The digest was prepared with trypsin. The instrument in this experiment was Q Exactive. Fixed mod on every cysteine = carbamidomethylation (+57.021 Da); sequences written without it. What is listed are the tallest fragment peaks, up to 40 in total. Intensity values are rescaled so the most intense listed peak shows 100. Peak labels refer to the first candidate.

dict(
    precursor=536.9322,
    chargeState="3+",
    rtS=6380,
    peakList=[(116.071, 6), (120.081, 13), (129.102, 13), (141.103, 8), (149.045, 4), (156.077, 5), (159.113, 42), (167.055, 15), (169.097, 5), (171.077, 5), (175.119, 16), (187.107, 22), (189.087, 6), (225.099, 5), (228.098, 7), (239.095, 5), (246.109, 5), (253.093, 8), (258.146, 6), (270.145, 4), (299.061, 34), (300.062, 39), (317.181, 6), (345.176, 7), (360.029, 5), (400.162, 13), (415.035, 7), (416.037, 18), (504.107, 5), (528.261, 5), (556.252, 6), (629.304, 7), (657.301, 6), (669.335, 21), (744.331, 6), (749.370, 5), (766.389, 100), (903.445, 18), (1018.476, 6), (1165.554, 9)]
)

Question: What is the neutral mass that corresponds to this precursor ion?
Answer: By the relation M = (m/z − 1.00728) × 3, M is 1607.775 Da.

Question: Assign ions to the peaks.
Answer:
immonium F	120.081
a2	159.113
b2-H2O	169.097
internal-ST-H2O	171.077
y1	175.119
b2	187.107
internal-ST	189.087
internal-DH-CO	225.099
internal-STG-H2O	228.098
internal-STG	246.109
internal-DH	253.093
internal-TGV	258.146
b3-H2O	270.145
a4	317.181
b4	345.176
internal-FDH	400.162
y5	669.335
y6-NH3	749.370
y6	766.389
y7	903.445
y8	1018.476
y9	1165.554

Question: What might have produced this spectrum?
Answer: VSTGVFDHPPFSYR
P(correct): 99%

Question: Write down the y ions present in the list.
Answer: y1, y5, y6, y7, y8 and y9.

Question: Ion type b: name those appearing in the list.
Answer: b2 and b4.

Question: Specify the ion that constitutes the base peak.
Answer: That's y6 at m/z 766.389, in other words the last 6 residues (PPFSYR), charge 1+.

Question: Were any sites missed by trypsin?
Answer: Zero.